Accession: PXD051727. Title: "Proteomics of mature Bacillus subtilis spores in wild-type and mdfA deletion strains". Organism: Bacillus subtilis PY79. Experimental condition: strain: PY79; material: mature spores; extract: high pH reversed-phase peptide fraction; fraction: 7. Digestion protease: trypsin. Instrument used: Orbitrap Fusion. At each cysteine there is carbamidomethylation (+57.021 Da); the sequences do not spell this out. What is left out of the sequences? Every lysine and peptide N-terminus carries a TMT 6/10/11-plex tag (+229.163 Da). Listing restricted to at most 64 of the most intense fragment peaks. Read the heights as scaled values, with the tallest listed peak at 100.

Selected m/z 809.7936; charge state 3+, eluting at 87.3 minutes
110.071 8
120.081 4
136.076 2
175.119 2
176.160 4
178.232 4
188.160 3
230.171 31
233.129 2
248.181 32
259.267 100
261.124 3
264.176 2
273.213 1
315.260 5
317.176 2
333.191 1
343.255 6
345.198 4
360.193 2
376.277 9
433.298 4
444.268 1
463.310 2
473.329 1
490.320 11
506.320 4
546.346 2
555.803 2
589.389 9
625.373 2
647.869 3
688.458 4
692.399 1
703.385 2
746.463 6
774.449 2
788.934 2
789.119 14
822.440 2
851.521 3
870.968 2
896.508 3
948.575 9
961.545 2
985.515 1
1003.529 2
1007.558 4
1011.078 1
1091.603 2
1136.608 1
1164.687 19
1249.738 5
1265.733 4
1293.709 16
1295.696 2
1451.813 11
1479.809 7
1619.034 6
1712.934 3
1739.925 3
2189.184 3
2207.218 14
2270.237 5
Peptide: LYWKDEWPYVVGGK
Assignment confidence: almost certain, 99%
Chemical formula: C110[13C]12H178N21[15N]3O27 | Precursor mass error: -0.7 ppm | Share of listed intensity explained: 33% | Source protein: Beta-xylosidase (xynB, P94489) | Order not fixed by the main ion series: K4-D5, E6-W7
Peak labels: 376.277 = y1, 433.298 = y2, 490.320 = y3, 589.389 = y4, 688.458 = y5, 851.521 = y6, 948.575 = y7, 343.255 = b1, 506.320 = b2, 692.399 = b3, 1164.687 = b5, 1479.809 = b7, 788.934 = b8^2, 1739.925 = b9, 315.260 = a1, 1451.813 = a7, 360.193 = int. PYV, 822.440 = int. YWKD, 136.076 = imm(Y), 230.171 = cleaved tag